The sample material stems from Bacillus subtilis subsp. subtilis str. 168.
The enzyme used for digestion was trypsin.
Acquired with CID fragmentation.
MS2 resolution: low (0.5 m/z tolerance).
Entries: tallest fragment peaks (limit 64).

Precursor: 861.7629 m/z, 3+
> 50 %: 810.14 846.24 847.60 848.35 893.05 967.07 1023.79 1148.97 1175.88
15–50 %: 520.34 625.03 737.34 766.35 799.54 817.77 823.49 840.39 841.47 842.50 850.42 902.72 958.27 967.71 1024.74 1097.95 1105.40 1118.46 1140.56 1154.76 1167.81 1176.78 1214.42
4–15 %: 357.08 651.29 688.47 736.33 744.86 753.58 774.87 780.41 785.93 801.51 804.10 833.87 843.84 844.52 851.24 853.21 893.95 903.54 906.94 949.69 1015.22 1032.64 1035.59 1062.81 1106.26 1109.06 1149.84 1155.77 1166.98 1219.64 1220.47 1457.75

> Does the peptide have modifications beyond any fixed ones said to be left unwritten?
Yes, list carbamylation on the N-terminus.

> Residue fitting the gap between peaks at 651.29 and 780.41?
The peaks are 129.12 apart, matching glutamate (E) with residue mass 129.04.

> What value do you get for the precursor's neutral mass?
In daltons, 2582.267, from (m/z − 1.00728) × 3.

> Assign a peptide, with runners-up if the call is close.
(+43.01)-IMSYIEIGKQEGRLVSGGTGDDSK
Certainty: 0.90
Other candidates: none in contention

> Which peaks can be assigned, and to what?
m/z 357.08: b(3)-H2O
m/z 625.03: y(13)++
m/z 651.29: b(5)
m/z 736.33: y(8)
m/z 737.34: y(21)+++
m/z 753.58: y(15)++
m/z 774.87: b(13)++
m/z 780.41: b(6)
m/z 810.14: y(23)+++
m/z 817.77: y(16)++
m/z 823.49: y(9)
m/z 846.24: y(17)++
m/z 902.72: y(18)++
m/z 967.07: y(19)++
m/z 1023.79: y(20)++
m/z 1035.59: y(11)
m/z 1105.40: y(21)++
m/z 1109.06: b(21)-H2O++
m/z 1118.46: b(21)++
m/z 1148.97: y(22)++
m/z 1175.88: b(22)++
m/z 1214.42: y(23)++

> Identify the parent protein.
1-pyrroline-5-carboxylate dehydrogenase 2 (putC, P94391), residues 371 to 394.

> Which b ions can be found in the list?
b5, b6, b13, b21 and b22.

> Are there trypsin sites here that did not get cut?
After K9 and R13; 2 in total.